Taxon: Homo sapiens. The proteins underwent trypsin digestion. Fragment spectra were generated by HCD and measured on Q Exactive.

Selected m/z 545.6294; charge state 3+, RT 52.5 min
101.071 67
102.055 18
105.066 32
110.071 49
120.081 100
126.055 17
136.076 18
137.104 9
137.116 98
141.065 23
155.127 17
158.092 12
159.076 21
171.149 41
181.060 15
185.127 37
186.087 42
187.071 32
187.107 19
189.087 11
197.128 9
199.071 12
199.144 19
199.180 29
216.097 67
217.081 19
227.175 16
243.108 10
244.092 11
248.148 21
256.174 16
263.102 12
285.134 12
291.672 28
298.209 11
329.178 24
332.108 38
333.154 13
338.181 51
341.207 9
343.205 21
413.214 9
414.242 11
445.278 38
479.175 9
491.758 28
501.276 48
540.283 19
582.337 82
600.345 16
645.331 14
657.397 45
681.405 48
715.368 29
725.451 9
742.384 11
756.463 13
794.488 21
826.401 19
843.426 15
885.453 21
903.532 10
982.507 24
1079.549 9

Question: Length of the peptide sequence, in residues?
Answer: Length: 13 residues.

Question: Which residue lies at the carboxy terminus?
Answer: Arginine [R].

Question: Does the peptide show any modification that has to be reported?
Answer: Yes. Reportable: a heavy SILAC label on K4 and a heavy SILAC label on R13.

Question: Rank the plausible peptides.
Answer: ADEK(+8)FNQLVHFLR(+10)
Confidence: 0.99

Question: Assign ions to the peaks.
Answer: 101.071 -> imm Q; 102.055 -> imm E; 110.071 -> imm H; 120.081 -> imm F; 159.076 -> a2; 185.127 -> y1; 187.071 -> b2; 291.672 -> y4++; 298.209 -> y2; 341.207 -> y5++; 445.278 -> y3; 582.337 -> y4; 681.405 -> y5; 794.488 -> y6